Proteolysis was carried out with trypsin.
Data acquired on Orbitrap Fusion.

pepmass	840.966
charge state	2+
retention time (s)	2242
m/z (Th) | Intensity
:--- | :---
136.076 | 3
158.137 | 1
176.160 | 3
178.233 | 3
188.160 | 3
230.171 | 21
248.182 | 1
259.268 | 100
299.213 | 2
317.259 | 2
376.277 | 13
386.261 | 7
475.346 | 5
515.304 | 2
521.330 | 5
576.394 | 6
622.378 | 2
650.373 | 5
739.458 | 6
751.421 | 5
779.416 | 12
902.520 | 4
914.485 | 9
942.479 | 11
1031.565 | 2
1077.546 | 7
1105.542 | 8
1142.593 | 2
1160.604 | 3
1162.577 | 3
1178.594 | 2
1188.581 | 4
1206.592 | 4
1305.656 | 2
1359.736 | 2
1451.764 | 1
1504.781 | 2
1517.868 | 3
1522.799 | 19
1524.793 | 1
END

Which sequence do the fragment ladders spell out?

Precursor neutral mass is 1679.917 Da (m/z 840.966, charge state 2+).

Beginning at water plus a proton (19.018), read the y ions from the C-terminus:
y1 376.277: +357.259 = K(+229.16)
y2 475.346: +99.069 = V
y3 576.394: +101.048 = T
y4 739.458: +163.064 = Y
y5 902.520: +163.062 = Y
y6 1031.565: +129.045 = E
y7 1160.604: +129.039 = E
y8 1517.868: +357.264 = K(+229.16)
Delta (MH+ - last y): 163.06 = Y

b series, N-terminal residue first, counted from a proton (1.007):
b2 521.330: +520.323 = a gap that may be K(+229.16) + Y (this step gives no order)
b3 650.373: +129.043 = E
b4 779.416: +129.043 = E
b5 942.479: +163.063 = Y
b6 1105.542: +163.063 = Y
b7 1206.592: +101.050 = T
b8 1305.656: +99.064 = V
Spacing between the final b ion and MH+ minus water: 357.26 = K(+229.16)

The matched peptide reads YK[TMT6plex]EEYYTVK[TMT6plex] and has a calculated mass of 1679.918 Da.

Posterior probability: 0.99
Fragment ions: y1 at 376.277, y2 at 475.346, y3 at 576.394, y4 at 739.458, y5 at 902.520, y6 at 1031.565, y7 at 1160.604, y8 at 1517.868, b2 at 521.330, b3 at 650.373, b4 at 779.416, b5 at 942.479, b6 at 1105.542, b7 at 1206.592, b8 at 1305.656, y7-H2O at 1142.593, b7-H2O at 1188.581, a3 at 622.378, a4 at 751.421, a5 at 914.485, a6 at 1077.546, a7 at 1178.594, imm Y at 136.076, whole tag at 230.171